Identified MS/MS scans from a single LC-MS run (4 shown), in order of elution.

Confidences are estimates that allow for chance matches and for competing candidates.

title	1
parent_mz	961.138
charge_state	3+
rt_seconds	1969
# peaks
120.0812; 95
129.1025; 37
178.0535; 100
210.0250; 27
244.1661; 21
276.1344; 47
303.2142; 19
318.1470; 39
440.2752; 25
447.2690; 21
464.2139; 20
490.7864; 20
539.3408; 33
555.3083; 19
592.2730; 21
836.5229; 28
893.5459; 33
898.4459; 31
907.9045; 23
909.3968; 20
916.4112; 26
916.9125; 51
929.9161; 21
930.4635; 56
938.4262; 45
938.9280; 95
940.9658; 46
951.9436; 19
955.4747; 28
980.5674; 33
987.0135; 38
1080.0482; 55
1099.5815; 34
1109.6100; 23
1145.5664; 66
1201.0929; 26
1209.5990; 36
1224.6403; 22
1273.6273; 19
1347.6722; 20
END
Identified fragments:
y2	303.2142
y3	440.2752
y4	539.3408
y7	836.5229
y8	893.5459
y8(2+)	447.2690
y9	980.5674
y9(2+)	490.7864
y10	1109.6100
y10(2+)	555.3083
y11	1224.6403
y16(2+)	930.4635
y17(2+)	987.0135
y18(2+)	1080.0482
y19(2+)	1145.5664
y20(2+)	1209.5990
y21(2+)	1273.6273
y22(3+)	898.4459
b4	464.2139
b5	592.2730
b7	909.3968
y1-18	129.1025
y20-17(2+)	1201.0929
b3-18	318.1470
b11-18	1347.6722
prec-17(3+)	955.4747
int. FQ	276.1344
F immonium	120.0812
Call: STFQQMWISKQEYDESGPSIVHRK [0.99]

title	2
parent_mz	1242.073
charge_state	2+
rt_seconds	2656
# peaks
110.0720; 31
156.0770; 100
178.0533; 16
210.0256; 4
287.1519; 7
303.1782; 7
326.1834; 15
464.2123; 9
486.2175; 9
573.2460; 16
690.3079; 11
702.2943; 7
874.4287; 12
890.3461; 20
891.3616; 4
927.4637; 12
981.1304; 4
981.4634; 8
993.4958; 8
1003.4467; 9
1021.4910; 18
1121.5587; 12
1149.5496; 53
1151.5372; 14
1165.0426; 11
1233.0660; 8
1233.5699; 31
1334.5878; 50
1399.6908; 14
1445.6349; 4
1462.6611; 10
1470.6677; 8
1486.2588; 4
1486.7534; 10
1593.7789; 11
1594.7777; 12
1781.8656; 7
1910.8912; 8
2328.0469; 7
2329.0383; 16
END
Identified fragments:
y1	156.0770
y3	326.1834
y4	486.2175
y5	573.2460
y6	702.2943
y8	890.3461
y9	1003.4467
y12	1334.5878
y13	1462.6611
b3	464.2123
b5	690.3079
b7	874.4287
b8	1021.4910
b9	1149.5496
b13	1593.7789
b15	1781.8656
b16	1910.8912
b20	2328.0469
y13-17	1445.6349
b2-17	287.1519
a8	993.4958
a9	1121.5587
prec-18(2+)	1233.0660
prec-17(2+)	1233.5699
H immonium	110.0720
b13+i	1594.7777
b20+i	2329.0383
Call: FRC[+57.0215]PEALFQPSFLGMESC[+57.0215]GIH [0.99]

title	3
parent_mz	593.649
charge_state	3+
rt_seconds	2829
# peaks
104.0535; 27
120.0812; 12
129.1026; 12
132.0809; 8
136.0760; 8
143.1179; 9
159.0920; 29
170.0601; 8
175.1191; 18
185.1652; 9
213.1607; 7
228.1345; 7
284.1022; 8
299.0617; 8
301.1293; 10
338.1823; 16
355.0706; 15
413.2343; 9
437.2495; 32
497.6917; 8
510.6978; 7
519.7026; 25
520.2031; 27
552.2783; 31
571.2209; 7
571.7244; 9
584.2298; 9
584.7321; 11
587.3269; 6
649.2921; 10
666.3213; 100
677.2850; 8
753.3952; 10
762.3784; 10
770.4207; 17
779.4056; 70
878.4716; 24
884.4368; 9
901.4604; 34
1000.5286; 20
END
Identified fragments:
y1	175.1191
y2	338.1823
y3	437.2495
y4	552.2783
y5	666.3213
y6	779.4056
y7	878.4716
b2	301.1293
b6	770.4207
b7	901.4604
b8	1000.5286
y5-17	649.2921
y6-17	762.3784
b2-17	284.1022
b6-17	753.3952
b7-17	884.4368
int. VL-28	185.1652
int. VL	213.1607
int. NL	228.1345
M immonium	104.0535
Y immonium	136.0760
W immonium	159.0920
Call: WNLKDLMVLNDVYR [0.99]

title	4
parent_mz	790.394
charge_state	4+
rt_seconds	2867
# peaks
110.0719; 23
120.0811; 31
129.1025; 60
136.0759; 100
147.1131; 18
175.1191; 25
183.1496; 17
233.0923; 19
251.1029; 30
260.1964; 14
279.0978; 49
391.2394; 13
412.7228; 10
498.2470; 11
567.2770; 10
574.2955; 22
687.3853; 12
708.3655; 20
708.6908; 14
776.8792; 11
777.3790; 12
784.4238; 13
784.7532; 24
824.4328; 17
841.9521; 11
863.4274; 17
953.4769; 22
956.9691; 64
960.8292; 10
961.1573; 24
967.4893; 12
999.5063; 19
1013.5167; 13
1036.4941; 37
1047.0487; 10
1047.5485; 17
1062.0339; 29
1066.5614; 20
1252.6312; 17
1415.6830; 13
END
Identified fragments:
y1	147.1131
y2	260.1964
y3	391.2394
y8	967.4893
y9	1066.5614
y11	1252.6312
y12	1415.6830
y13(2+)	776.8792
y17(2+)	956.9691
y18(2+)	1013.5167
y19(2+)	1062.0339
y19(3+)	708.3655
y26(3+)	960.8292
b2	279.0978
b9	1036.4941
b10(2+)	567.2770
y1-18	129.1025
b16-18(2+)	863.4274
a2	251.1029
H immonium	110.0719
F immonium	120.0811
Y immonium	136.0759
y13(2+)+i	777.3790
y26(3+)+i	961.1573
Call: YDLSDKSINPLGGFVHYGEVTNDFVMLK [0.90]

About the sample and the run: The origin of the sample is Homo sapiens. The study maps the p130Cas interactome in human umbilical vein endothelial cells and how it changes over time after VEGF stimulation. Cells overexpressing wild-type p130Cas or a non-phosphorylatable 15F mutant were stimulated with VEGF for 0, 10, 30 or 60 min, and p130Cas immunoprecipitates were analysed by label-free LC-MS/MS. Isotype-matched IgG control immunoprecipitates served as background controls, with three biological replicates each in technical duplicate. Sample details: strain: HUVEC; material: endothelial cell lysate immunoprecipitate; treatment: untreated; time: 0 min; method: nanoLC-MS/MS Q Exactive, label-free DDA. Fragmentation by HCD.